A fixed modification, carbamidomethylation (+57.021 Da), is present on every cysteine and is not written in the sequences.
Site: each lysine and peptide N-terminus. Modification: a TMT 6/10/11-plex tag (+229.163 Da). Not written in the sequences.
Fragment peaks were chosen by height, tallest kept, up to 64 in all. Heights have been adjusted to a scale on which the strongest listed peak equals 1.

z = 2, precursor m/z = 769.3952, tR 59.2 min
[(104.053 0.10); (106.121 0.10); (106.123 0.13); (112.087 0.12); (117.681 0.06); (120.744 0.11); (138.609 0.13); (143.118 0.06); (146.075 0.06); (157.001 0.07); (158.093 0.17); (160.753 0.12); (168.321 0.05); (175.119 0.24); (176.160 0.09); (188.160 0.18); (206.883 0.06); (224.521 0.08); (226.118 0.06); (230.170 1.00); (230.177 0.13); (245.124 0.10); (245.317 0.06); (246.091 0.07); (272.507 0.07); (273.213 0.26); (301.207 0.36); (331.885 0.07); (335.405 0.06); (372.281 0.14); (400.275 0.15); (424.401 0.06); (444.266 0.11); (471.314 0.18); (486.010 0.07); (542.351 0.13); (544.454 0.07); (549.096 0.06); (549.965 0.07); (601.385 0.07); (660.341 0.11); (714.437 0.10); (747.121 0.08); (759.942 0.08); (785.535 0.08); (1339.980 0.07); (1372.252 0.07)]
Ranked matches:
- AVAATAMNETSSR (99%)
Elemental formula: C59[13C]4H109N18[15N]O23S
Theoretical neutral mass: 1536.7769 Da
Precursor error: -0.7 ppm
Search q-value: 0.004
Fragment ions: 230.170 cleaved tag; 301.207 b1+; 273.213 a1+; 175.119 y1+; 471.314 b3+; 158.093 y1-NH3+; 400.275 b2+; 372.281 a2+; 542.351 b4+; 112.087 imm(R-NH3); 245.124 y2-NH3+; 714.437 b6+; 104.053 imm(M)

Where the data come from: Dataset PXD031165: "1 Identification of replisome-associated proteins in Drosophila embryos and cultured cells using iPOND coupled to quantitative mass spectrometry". The sample comes from Drosophila melanogaster. The sample: material: whole embryos; time: 3-5 h after egg laying (post-MZT); extract: iPOND streptavidin pull-down of EdU-labelled nascent chromatin; multiplexed conditions: EdU pulse and thymidine chase replicates. Enzymatic digestion was performed using trypsin. Fragmentation: HCD.